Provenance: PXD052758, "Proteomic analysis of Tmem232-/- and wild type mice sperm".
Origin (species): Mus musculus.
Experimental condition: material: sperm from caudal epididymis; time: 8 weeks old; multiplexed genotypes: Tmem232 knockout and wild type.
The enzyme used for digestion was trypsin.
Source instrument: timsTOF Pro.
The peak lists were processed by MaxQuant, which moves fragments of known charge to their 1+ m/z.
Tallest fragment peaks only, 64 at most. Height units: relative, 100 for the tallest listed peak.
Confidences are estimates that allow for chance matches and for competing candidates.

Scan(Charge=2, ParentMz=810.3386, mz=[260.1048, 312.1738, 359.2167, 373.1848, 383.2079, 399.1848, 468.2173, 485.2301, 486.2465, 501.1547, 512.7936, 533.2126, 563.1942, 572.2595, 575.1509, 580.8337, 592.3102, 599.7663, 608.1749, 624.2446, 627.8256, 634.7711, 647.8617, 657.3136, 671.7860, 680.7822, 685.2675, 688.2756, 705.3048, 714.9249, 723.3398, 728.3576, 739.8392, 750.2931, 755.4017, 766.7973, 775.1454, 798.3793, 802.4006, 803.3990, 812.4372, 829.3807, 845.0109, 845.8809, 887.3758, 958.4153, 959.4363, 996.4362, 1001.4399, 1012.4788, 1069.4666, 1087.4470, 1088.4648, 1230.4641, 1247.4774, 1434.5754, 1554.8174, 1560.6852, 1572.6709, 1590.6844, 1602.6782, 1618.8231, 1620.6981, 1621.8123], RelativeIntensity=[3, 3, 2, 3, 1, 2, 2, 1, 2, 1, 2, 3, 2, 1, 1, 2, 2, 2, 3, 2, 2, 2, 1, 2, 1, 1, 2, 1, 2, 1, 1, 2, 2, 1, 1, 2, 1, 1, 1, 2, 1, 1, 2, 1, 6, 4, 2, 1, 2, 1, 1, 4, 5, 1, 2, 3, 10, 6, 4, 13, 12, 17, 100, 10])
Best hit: VC[Carbamidomethyl]LC[Carbamidomethyl]EAC[Carbamidomethyl]ATQDHR (confidence 90%)
Modifications: carbamidomethylation on C2, carbamidomethylation on C4 and carbamidomethylation on C7 | Theoretical neutral mass: 1618.6650 Da | Explained intensity: 12% | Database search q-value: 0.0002 | Protein's organism: Mus musculus | Measured neutral mass: 1618.663 Da | Residues the ladder does not order: V1-C2, C7-D11, H12-R13
What each peak is:
y2: 312.1738
y7: 887.3758
y8: 958.4153
y9: 1087.4470
y10: 1247.4774
y10^2: 624.2446
y11^2: 680.7822
b2: 260.1048
b3: 373.1848
b4: 533.2126
y10-NH3: 1230.4641
y11-H2O^2: 671.7860